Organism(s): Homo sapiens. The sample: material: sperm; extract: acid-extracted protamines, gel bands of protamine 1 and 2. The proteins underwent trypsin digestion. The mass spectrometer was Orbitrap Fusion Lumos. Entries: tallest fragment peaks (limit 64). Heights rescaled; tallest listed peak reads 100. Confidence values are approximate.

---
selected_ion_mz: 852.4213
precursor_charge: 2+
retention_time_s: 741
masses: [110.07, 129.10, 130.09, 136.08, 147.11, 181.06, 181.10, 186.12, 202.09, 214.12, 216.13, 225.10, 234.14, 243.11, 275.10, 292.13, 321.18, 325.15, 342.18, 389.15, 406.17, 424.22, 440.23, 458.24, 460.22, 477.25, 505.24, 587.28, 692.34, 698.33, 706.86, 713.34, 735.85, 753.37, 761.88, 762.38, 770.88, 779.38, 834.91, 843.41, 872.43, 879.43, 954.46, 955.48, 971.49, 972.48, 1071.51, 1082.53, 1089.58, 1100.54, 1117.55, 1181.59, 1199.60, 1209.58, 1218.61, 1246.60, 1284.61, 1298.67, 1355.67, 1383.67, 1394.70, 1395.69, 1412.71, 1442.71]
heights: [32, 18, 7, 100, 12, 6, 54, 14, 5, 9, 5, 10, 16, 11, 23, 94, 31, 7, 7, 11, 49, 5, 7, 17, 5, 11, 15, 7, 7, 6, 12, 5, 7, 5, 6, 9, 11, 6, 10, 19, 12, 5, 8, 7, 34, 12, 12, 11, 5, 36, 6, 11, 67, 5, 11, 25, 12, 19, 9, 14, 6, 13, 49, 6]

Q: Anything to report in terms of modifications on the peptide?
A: None.

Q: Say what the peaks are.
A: immonium H 110.07 | y(1)-H2O+ 129.10 | y(1)-NH3+ 130.09 | immonium Y 136.08 | y(1)+ 147.11 | NV-CO internal 186.12 | NV internal 214.12 | y(2)-H2O+ 216.13 | HS internal 225.10 | y(2)+ 234.14 | QN internal 243.11 | b(2)-NH3+ 275.10 | b(2)+ 292.13 | y(3)+ 321.18 | QNV internal 342.18 | b(3)-NH3+ 389.15 | b(3)+ 406.17 | y(4)-H2O+ 440.23 | y(4)+ 458.24 | y(8)-H2O++ 477.25 | b(4)+ 505.24 | y(5)+ 587.28 | b(11)++ 692.34 | y(12)++ 706.86 | b(12)++ 735.85 | y(13)-H2O++ 761.88 | y(13)-NH3++ 762.38 | y(13)++ 770.88 | parent-H2O++ 843.41 | y(7)+ 872.43 | y(8)-NH3+ 954.46 | y(8)+ 971.49 | y(9)-H2O+ 1082.53 | y(9)+ 1100.54 | y(10)-H2O+ 1181.59 | y(10)+ 1199.60 | a(10)+ 1218.61 | b(10)+ 1246.60 | y(11)+ 1298.67 | a(11)+ 1355.67 | b(11)+ 1383.67 | y(12)-H2O+ 1394.70 | y(12)-NH3+ 1395.69 | y(12)+ 1412.71

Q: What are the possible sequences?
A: YQNVVEVREEHSSK
Chance of being right: 0.99
Also possible: n/a

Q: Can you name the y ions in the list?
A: y1, y2, y3, y4, y5, y7, y8, y9, y10, y11, y12 and y13.

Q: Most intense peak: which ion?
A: m/z 136.08 is due to immonium Y, that is, the immonium ion of tyrosine.

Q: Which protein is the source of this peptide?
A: Semenogelin-1 (SEMG1, P04279), residues 220 to 233.